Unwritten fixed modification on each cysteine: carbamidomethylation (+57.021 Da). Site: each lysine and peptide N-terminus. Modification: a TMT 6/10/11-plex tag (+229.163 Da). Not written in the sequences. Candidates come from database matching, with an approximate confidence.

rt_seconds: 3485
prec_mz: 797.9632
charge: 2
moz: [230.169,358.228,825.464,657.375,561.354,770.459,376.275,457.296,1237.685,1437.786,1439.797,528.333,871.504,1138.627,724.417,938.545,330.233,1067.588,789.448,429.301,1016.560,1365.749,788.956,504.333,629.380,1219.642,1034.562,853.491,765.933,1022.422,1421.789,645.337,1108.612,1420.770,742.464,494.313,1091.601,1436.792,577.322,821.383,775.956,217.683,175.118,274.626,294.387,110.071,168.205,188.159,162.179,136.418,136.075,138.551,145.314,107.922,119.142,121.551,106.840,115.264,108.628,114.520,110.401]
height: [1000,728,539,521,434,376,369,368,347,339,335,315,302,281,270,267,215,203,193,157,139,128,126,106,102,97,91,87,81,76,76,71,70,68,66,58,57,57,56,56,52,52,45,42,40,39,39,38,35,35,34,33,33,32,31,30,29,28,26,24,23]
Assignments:
cleaved tag 230.169
b1+ 358.228
y5+ 825.464
b4+ 657.375
y3+ 561.354
b5+ 770.459
y1+ 376.275
b2+ 457.296
y9+ 1237.685
b3+ 528.333
b6+ 871.504
y8+ 1138.627
y4+ 724.417
y6+ 938.545
a1+ 330.233
y7+ 1067.588
prec-NH3++ 789.448
a2+ 429.301
b7-H2O+ 1016.560
prec-H2O++ 788.956
y2+ 504.333
a4+ 629.380
b9+ 1219.642
b7+ 1034.562
b6-H2O+ 853.491
a5+ 742.464
imm Y 136.075
Ranking:
1. QVAEITYGQK	99%
Modified residues: only the fixed ones
Calculated mass: 1593.9132 Da
Error: -0.8 ppm
Bonds covered: 9 of 9
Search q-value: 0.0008
Protein match: Erlin (ERLIN2, A0ABI7ZYQ8)
Species: Felis catus

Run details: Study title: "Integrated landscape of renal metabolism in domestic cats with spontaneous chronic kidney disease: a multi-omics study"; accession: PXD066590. Source species: Felis catus. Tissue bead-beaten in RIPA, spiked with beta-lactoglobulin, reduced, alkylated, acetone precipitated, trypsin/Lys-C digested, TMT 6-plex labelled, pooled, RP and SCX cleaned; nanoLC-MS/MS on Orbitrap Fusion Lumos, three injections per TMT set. enzyme=trypsin. Spectra from Orbitrap Fusion Lumos.